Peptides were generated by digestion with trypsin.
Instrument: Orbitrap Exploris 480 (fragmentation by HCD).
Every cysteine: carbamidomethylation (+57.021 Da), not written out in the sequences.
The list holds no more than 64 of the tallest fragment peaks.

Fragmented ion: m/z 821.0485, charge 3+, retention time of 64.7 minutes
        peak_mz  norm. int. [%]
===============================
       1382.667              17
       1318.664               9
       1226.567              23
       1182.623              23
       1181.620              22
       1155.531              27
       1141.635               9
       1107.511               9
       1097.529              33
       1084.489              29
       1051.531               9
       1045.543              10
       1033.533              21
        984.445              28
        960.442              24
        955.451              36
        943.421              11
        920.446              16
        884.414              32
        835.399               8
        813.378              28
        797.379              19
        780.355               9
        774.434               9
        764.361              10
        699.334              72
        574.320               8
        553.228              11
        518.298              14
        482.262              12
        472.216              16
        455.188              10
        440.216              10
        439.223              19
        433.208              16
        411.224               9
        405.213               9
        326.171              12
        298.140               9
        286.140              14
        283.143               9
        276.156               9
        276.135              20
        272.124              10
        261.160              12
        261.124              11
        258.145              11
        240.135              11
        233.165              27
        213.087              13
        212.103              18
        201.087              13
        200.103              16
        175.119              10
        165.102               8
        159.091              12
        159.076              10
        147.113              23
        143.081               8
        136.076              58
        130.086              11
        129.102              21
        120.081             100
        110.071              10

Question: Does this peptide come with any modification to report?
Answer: No modification to report.

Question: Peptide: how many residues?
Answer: Length: 22 residues.

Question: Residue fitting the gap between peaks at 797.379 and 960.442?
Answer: The peaks are 163.063 apart, matching tyrosine (Y) with residue mass 163.063.

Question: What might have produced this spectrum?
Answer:
- GTAQNPDIYFQAAEAANPYYEK, very strong, 99%

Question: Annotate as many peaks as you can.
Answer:
- F immonium, 120.08
- y1-H2O, 129.10
- y1-NH3, 130.09
- Y immonium, 136.08
- internal-AA, 143.08
- y1, 147.11
- b2, 159.08
- internal-AQ, 200.10
- internal-AE, 201.09
- b3-H2O, 212.10
- internal-PD, 213.09
- y2-H2O, 258.15
- internal-PY, 261.12
- internal-AAE, 272.12
- internal-FQ, 276.14
- y2, 276.16
- internal-PDI, 326.17
- y3, 439.22
- internal-NPDI, 440.22
- b5-NH3, 455.19
- b5, 472.22
- internal-PYYE, 553.23
- y5, 699.33
- internal-PDIYFQ, 764.36
- b8-NH3, 780.36
- b8, 797.38
- y6, 813.38
- y7, 884.41
- b9-NH3, 943.42
- y8, 955.45
- b9, 960.44
- y9, 1084.49
- b10, 1107.51
- y10, 1155.53
- y11, 1226.57
Probable second peptide in the scan: LFDGIINM[+15.9949]ENGYIK/2 at m/z 821.91, with b2 261.16, b4 433.21, y8 984.45, y9 1097.53, y12 1382.67